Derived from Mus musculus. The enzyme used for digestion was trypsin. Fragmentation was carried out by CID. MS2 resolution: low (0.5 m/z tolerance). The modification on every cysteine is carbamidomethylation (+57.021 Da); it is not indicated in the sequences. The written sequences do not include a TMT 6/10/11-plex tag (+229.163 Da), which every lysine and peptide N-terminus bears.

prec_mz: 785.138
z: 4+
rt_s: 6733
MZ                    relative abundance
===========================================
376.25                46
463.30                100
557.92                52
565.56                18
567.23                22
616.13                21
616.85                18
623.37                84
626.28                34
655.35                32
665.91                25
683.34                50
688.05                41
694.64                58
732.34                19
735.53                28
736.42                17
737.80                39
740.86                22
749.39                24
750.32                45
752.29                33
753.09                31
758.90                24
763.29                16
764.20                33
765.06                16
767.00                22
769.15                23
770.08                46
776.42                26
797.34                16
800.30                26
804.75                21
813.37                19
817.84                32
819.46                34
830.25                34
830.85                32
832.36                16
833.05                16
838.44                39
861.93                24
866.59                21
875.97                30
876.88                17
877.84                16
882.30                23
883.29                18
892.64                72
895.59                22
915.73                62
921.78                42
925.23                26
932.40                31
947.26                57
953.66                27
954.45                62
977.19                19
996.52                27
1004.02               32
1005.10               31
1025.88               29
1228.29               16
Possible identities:
- ACQFPVSLLEECSGVTDANFGYSK | 99%
Modifications: only the fixed ones
Molecular formula: C132[13C]8H215N31[15N]2O44S2
Calculated monoisotopic mass: 3136.5251 Da
Backbone bonds with an ion: 12 of 23
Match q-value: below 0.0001
Residues whose order the peaks leave open: A1-V6, S7-L9, T16-F20
Peaks accounted for:
376.25 y1
463.30 y2
626.28 y3
665.91 y10(2+)
683.34 y4
737.80 y12(2+)
813.37 y5-NH3
817.84 y13(2+)
832.36 b12(2+)
875.97 b13(2+)
882.30 y14(2+)
895.59 b14-H2O(2+)
932.40 b6
947.26 y15(2+)
954.45 b15(2+)
1228.29 b20(2+)